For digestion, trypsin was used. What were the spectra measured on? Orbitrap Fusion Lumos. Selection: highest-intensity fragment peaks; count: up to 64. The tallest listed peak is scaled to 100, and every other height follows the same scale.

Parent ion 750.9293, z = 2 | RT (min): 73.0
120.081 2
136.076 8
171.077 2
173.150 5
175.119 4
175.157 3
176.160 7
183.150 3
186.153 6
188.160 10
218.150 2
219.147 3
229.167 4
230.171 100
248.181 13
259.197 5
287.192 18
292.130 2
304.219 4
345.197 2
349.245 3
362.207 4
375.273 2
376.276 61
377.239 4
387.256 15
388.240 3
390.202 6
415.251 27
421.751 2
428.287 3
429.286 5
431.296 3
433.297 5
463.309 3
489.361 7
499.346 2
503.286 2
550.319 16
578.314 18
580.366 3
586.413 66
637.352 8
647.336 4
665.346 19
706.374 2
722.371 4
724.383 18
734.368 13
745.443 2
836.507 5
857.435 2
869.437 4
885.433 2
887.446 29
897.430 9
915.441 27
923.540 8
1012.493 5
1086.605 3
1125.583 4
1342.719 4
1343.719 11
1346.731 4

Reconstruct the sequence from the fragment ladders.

Precursor m/z 750.9293, charge 2+, neutral mass 1499.844 Da.

We read the y series from the C-terminus, starting from water plus a proton (19.018):
y1 376.276: +357.258 = K(+229.16)
y2 489.361: +113.085 = L/I
y3 586.413: +97.052 = P
y5 836.507: +250.094 = perhaps S + Y (order unknown)
y6 923.540: +87.033 = S
y7 1086.605: +163.065 = Y
Step from the last y ion to MH+: 414.25 = perhaps A + N, or G + Q, after taking off the terminal +229.16 (order unknown)

b fragments, read from the N-terminus, starting with one proton (1.007):
b1 287.192: +286.185 = G with the terminal +229.16
b2 415.251: +128.059 = Q
b3 578.314: +163.063 = Y
b4 665.346: +87.032 = S
b6 915.441: +250.095 = perhaps S + Y (order unknown)
b7 1012.493: +97.052 = P
b8 1125.583: +113.090 = L/I
Step from the final b ion to the whole peptide (MH+ - H2O): 357.26 = K(+229.16)

Reading, N- to C-terminus: [+229.1629]-GQYS<gap 250.095>PLK[+229.1629] (unresolved stretches are given as masses). L is written for L/I.

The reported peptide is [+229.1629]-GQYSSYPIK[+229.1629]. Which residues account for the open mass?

- SY: calculated 250.095, observed 250.095
Whole peptide: calculated 1499.839 Da, measured 1499.844.

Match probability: 99%
Fragment assignments: 136.076 = imm Y, 230.171 = intact tag, 259.197 = a1+, 287.192 = b1+, 292.130 = int QY, 376.276 = y1+, 387.256 = a2+, 415.251 = b2+, 489.361 = y2+, 550.319 = a3+, 578.314 = b3+, 586.413 = y3+, 637.352 = a4+, 647.336 = b4-H2O+, 665.346 = b4+, 734.368 = b5-H2O+, 836.507 = y5+, 887.446 = a6+, 897.430 = b6-H2O+, 915.441 = b6+, 923.540 = y6+, 1012.493 = b7+, 1086.605 = y7+, 1125.583 = b8+